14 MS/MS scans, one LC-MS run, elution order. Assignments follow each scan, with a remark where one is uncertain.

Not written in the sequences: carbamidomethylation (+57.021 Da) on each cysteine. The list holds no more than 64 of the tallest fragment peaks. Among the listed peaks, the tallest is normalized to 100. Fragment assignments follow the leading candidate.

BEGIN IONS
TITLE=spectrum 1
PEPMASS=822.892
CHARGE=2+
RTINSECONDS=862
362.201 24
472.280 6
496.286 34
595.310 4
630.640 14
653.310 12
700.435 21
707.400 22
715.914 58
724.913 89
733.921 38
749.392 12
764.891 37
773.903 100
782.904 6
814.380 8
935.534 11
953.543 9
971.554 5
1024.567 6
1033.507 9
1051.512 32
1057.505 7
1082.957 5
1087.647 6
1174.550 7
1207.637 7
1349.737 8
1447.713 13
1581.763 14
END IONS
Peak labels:
362.201  y3 +TNK
700.435  y6 +PIK
1051.512  y9 +PSS[+79.9663]
472.280  y4-H2O
953.543  y9-H3PO4
1033.507  y9-H2O
1024.567  y10-H3PO4
653.310  y12-H3PO4(2+)
496.286  b5-H3PO4
1057.505  b10-H3PO4
773.903  parent-H3PO4(2+)
814.380  parent-NH3(2+)
Peptide call: KINS[+79.9663]APSS[+79.9663]PIKTNK
How sure: 75%
Competing matches: KINS[+79.9663]APS[+79.9663]SPIKTNK (confidence 10%)
Same sequence; the site is what is uncertain.

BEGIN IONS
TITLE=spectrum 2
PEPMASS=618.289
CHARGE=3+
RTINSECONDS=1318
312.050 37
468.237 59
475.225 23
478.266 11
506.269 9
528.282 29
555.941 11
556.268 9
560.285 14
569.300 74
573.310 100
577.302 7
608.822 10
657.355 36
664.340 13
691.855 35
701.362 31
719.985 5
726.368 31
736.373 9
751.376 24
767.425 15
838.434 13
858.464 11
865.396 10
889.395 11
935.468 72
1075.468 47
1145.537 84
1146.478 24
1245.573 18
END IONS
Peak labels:
573.310  y5
701.362  y6 +Q
935.468  y8 +PH
468.237  y8(2+)
608.822  y11(2+) +APL
657.355  y12(2+) +P
556.268  y5-NH3
691.855  y13-H3PO4(2+)
Peptide call: TSPSS[+79.9663]PAPLPHQEATPR
How sure: 55%
Competing matches: TS[+79.9663]PSSPAPLPHQEATPR (confidence 20%); TSPS[+79.9663]SPAPLPHQEATPR (confidence 5%)
Same sequence; the site is what is uncertain.

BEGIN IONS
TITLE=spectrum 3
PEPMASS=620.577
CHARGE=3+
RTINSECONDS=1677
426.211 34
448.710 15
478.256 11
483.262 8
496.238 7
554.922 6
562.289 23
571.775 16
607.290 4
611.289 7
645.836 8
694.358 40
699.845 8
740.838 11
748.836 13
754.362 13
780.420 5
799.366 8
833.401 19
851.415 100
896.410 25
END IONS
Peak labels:
478.256  y4
607.290  y5 +E
754.362  y6 +F
851.415  y7 +P
426.211  y7(2+)
833.401  y7-H2O
Peptide call: MS[+79.9663]TSQNS[+79.9663]IPFEHHGK
How sure: 25%
Competing matches: MSTS[+79.9663]QNS[+79.9663]IPFEHHGK (confidence 20%); MS[+79.9663]TS[+79.9663]QNSIPFEHHGK (confidence 15%); MST[+79.9663]SQNS[+79.9663]IPFEHHGK (confidence 10%)
Same sequence; the site is what is uncertain.

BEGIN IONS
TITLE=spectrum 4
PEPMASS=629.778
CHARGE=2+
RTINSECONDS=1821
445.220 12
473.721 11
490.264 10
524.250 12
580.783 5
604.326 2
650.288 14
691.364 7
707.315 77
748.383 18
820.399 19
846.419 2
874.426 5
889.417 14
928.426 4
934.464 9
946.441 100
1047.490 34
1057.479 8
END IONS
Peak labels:
490.264  y4
650.288  y5 +C
707.315  y6 +G
820.399  y7 +L
889.417  y8-H3PO4
445.220  y8-H3PO4(2+)
946.441  y9-H3PO4
473.721  y9-H3PO4(2+)
1047.490  y10-H3PO4
524.250  y10-H3PO4(2+)
580.783  parent-H3PO4(2+)
Peptide call: LTGS[+79.9663]LGCSIDR
How sure: 99%
Competing matches: none in contention
Modifications: phosphorylation on S4
Matched intensity: 85%
Backbone bonds with an ion: 4 of 10
Residues whose order the peaks leave open: L1-S4, S8-R11

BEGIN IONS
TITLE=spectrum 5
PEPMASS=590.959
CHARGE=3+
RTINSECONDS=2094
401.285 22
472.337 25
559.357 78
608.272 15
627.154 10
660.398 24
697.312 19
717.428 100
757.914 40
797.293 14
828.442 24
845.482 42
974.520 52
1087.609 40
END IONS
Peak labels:
401.285  y3 +LIR
559.357  y5 +SA
660.398  y6 +T
717.428  y7 +G
845.482  y8 +Q
974.520  y9 +E
1087.609  y10 +L
828.442  y8-NH3
757.914  y14-H3PO4(2+)
Peptide call: SAS[+79.9663]TEKLEQGTSALIR
How sure: 55%
Competing matches: SAST[+79.9663]EKLEQGTSALIR (confidence 40%)
Same sequence; the site is what is uncertain.

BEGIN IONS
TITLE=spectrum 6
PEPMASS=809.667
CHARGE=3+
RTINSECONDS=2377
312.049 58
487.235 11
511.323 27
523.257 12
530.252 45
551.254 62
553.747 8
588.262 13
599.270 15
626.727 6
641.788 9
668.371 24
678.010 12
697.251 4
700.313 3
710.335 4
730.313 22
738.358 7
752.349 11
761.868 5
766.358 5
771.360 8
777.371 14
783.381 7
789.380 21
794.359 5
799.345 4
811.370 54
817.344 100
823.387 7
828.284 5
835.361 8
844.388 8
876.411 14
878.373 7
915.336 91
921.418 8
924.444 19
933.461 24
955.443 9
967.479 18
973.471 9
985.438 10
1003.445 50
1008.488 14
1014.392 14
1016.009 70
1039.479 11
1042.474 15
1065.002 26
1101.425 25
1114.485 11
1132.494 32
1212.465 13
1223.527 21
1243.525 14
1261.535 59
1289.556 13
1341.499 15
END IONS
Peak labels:
668.371  y6
835.361  y7 +S[+79.9663]
553.747  y10(2+) +PSS
551.254  b5
811.370  b7 +PY
924.444  b8 +I
1039.479  b9 +D
817.344  y7-H2O
588.262  y11-H3PO4(2+)
1223.527  b11-H3PO4
523.257  a5
Peptide call: HQDGLPYIDDS[+79.9663]PSSS[+79.9663]PHLSSK
How sure: 70%
Competing matches: none in contention

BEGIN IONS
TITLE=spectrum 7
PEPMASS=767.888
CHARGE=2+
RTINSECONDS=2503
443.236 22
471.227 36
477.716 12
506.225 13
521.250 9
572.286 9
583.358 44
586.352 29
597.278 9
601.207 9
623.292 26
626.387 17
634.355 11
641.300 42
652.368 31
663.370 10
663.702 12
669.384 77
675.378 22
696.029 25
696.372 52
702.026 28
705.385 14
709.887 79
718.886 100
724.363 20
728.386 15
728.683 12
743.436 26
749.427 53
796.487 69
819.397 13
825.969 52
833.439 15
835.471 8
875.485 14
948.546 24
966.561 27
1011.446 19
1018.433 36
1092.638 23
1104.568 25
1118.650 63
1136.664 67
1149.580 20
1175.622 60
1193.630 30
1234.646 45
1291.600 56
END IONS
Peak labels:
586.352  y6
796.487  y8 +PI
1234.646  y12
471.227  b4
572.286  b5 +T
1291.600  b12
966.561  y10-H3PO4
1136.664  y12-H3PO4
641.300  b6-H3PO4
1018.433  b9-H2O
1193.630  b12-H3PO4
443.236  a4
718.886  parent-H3PO4(2+)
Peptide call: HYGITS[+79.9663]PISLAAPK
How sure: 80%
Competing matches: HYGIT[+79.9663]SPISLAAPK (confidence 10%)
Same sequence; the site is what is uncertain.

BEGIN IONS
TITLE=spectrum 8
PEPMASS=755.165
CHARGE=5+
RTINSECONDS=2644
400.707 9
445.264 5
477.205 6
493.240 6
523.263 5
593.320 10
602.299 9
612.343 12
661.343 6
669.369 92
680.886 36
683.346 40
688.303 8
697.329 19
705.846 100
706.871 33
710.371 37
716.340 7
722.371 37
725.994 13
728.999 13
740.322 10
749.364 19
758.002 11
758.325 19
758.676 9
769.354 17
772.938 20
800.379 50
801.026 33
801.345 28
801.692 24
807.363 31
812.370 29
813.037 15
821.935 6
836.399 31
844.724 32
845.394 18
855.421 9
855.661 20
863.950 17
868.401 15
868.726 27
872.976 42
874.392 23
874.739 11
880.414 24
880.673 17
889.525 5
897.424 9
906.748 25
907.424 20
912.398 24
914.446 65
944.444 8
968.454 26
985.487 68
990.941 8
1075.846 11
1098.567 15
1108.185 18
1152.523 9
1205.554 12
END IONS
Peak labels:
612.343  y6
669.369  y7 +G
400.707  y8(2+) +M
914.446  y9 +N
985.487  y10 +A
493.240  y10(2+)
1098.567  y11 +L
710.371  y21(3+)
1075.846  y29(3+)
1108.185  y30(3+) +P
897.424  y9-NH3
968.454  y10-NH3
Peptide call: AAIPPPVY[+79.9663]EEQDRPRSPTGPSNSFLANMGGTVAHK
How sure: 30%
Competing matches: AAIPPPVYEEQDRPRS[+79.9663]PTGPSNSFLANMGGTVAHK (confidence 25%); AAIPPPVYEEQDRPRSPTGPS[+79.9663]NSFLANMGGTVAHK (confidence 15%); AAIPPPVYEEQDRPRSPTGPSNS[+79.9663]FLANMGGTVAHK (confidence 15%)
Same sequence; the site is what is uncertain.

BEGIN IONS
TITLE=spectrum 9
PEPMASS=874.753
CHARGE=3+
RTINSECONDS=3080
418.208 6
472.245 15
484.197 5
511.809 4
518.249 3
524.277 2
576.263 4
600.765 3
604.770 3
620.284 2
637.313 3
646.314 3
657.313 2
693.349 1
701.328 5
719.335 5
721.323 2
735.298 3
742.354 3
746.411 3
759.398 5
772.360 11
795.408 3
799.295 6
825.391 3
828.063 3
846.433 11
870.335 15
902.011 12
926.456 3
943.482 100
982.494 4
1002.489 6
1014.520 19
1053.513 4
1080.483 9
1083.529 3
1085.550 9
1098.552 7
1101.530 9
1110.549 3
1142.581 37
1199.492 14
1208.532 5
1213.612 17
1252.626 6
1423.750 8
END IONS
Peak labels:
518.249  y4
646.314  y5 +Q
759.398  y6 +L
846.433  y7 +S
943.482  y8 +P
472.245  y8(2+)
1014.520  y9 +A
1085.550  y10 +A
1142.581  y11 +G
1213.612  y12 +A
1423.750  y14 +PL
524.277  b5
1199.492  b12
926.456  y8-NH3
1101.530  b12-H3PO4
Peptide call: SLEPPPGS[+79.9663]PGEAPLAGAAPSLQDEVR
How sure: 80%
Competing matches: S[+79.9663]LEPPPGSPGEAPLAGAAPSLQDEVR (confidence 5%)
Same sequence; the site is what is uncertain.

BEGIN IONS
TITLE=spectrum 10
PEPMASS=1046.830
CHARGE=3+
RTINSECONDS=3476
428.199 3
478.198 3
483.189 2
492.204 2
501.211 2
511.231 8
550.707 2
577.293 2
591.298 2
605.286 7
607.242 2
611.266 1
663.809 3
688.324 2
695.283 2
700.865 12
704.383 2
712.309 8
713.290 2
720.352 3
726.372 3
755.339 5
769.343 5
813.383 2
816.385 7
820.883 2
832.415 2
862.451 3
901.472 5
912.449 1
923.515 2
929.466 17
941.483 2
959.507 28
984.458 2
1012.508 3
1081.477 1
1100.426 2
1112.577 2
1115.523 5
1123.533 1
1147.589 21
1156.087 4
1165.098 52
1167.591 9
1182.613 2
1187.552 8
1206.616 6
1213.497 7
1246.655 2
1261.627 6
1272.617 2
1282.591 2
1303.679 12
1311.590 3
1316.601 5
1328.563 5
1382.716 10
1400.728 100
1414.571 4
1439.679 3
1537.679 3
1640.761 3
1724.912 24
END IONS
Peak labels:
591.298  y5
704.383  y6 +L
862.451  y8 +GT
959.507  y9 +P
1147.589  y11 +TS
1246.655  y12 +V
1303.679  y13 +G
1400.728  y14 +P
700.865  y14(2+)
1724.912  y17 +PNI
1165.098  y22(2+)
501.211  b5
1414.571  b12
941.483  y9-H2O
1382.716  y14-H2O
1156.087  y22-H2O(2+)
1206.616  y23-H3PO4(2+)
611.266  b6-H2O
712.309  b7-H3PO4
1316.601  b12-H3PO4
1640.761  b15-H3PO4
820.883  b15-H3PO4(2+)
1081.477  b20-H2O(2+)
428.199  int(PMAQ)
492.204  int(PPCH)
605.286  int(PPCHL)
Peptide call: NSPMAQT[+79.9663]PPCHLPNIPGVTSPGTLIEDSK
How sure: 90%
Competing matches: none in contention
Modifications: phosphorylation on T7
Matched intensity: 69%
Backbone bonds with an ion: 11 of 28
Residues whose order the peaks leave open: N1-A5, Q6-T7, P8-L12, P13-I15, T19-S20, G22-T23, I25-K29

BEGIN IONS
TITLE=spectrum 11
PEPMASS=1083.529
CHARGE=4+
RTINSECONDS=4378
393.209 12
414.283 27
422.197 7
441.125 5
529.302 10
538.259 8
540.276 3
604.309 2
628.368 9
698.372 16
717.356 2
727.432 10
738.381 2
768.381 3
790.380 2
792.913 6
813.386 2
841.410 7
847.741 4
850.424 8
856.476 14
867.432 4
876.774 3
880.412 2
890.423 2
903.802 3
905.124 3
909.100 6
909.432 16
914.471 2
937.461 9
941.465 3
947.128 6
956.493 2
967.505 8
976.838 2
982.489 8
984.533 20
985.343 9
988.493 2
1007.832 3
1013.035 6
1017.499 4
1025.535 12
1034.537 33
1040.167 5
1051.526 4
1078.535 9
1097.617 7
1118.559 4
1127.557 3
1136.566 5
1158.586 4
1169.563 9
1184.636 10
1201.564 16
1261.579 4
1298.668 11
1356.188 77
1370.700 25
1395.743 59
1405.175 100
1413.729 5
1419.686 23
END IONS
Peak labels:
529.302  y5
628.368  y6 +V
727.432  y7 +V
856.476  y8 +E
984.533  y9 +Q
1097.617  y10 +L
1184.636  y11 +S
1395.743  y13 +PN
698.372  y13(2+)
909.432  b16(2+)
790.380  b21(3+)
967.505  y9-NH3
717.356  b8-H3PO4
982.489  b18-H3PO4(2+)
1419.686  b26-H3PO4(2+)
540.276  int(PNSLQ)
Peptide call: S[+79.9663]HSVGGPLQNIDFTQRPFHGIS[+79.9663]TVSLPNSLQEVVDPLGK
How sure: 30%
Competing matches: S[+79.9663]HSVGGPLQNIDFTQRPFHGIST[+79.9663]VSLPNSLQEVVDPLGK (confidence 15%); SHS[+79.9663]VGGPLQNIDFTQRPFHGIS[+79.9663]TVSLPNSLQEVVDPLGK (confidence 10%); S[+79.9663]HSVGGPLQNIDFTQRPFHGISTVS[+79.9663]LPNSLQEVVDPLGK (confidence 5%)
Same sequence; the site is what is uncertain.

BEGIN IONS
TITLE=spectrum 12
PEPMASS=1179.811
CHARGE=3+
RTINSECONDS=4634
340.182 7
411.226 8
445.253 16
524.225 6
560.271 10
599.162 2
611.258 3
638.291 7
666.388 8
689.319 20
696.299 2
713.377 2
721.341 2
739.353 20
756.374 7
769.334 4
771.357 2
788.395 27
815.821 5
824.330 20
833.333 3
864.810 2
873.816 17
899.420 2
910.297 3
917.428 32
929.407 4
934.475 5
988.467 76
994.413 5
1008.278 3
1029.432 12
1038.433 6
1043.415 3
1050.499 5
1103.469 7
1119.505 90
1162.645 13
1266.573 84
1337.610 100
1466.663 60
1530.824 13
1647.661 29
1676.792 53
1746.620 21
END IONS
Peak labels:
445.253  y4
560.271  y5 +D
689.319  y6 +E
788.395  y7 +V
917.428  y8 +E
988.467  y9 +A
1119.505  y10 +M
1266.573  y11 +F
1337.610  y12 +A
1466.663  y13 +E
1676.792  y15 +PL
756.374  b6
1746.620  b14
873.816  b14(2+)
771.357  y7-NH3
899.420  y8-H2O
1103.469  y20-H3PO4(2+)
524.225  b4-NH3
611.258  b5-NH3
739.353  b6-NH3
934.475  b8-H2O
1050.499  b9-NH3
864.810  b14-H2O(2+)
Peptide call: QQFHSKPVDS[+79.9663]DS[+79.9663]DDDPLEAFMAEVEDQAAR
How sure: 90%
Competing matches: none in contention
Modifications: phosphorylation on S10 and phosphorylation on S12
Matched intensity: 80%
Backbone bonds with an ion: 13 of 29
Residues whose order the peaks leave open: Q1-K6, P7-D14, P16-L17, Q27-R30

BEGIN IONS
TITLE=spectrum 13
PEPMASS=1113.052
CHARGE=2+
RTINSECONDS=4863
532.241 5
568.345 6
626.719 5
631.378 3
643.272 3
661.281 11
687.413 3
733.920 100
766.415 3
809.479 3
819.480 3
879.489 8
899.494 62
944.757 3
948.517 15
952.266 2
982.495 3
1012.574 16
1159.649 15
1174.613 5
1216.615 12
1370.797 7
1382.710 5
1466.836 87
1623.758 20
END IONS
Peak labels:
687.413  y6
899.494  y8 +PD
1012.574  y9 +I
1159.649  y10 +F
1466.836  y13 +PPL
733.920  y13(2+)
532.241  b5-H3PO4
661.281  b6-H3PO4
568.345  int(PPLFI)
Peptide call: S[+79.9663]FSLDEPPLFIPDNIATIR
How sure: 50%
Competing matches: SFS[+79.9663]LDEPPLFIPDNIATIR (confidence 40%)
Same sequence; the site is what is uncertain.

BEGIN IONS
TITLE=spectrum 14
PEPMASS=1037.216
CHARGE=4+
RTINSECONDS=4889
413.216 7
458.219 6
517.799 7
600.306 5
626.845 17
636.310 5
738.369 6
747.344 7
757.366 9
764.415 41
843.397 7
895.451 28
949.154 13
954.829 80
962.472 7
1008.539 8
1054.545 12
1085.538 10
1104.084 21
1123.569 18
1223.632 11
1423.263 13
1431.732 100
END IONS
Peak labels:
764.415  y6
895.451  y7 +M
1008.539  y8 +L
1123.569  y9 +D
1431.732  y25(2+)
954.829  y25(3+)
Peptide call: GGQS[+79.9663]DDDEDEGVPASYHTVSLQVSQDLLDLMHTLHTR
How sure: 50%
Competing matches: none in contention

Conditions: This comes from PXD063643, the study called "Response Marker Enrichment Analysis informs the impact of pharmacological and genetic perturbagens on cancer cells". Sample species: Homo sapiens. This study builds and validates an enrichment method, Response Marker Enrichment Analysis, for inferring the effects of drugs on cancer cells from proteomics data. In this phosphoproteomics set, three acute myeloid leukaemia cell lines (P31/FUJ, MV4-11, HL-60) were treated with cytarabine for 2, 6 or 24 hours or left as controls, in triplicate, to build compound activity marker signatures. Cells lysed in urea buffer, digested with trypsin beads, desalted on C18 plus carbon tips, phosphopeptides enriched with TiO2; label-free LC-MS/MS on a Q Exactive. Sample details: strain: P31/FUJ; material: acute myeloid leukaemia cell line cells; health: acute myeloid leukaemia; treatment: cytarabine; dose: 2 µM; time: 24 h; extract: phosphopeptide enrichment (TiO2). Enzyme used for proteolysis: trypsin. Mass spectrometer used: Q Exactive.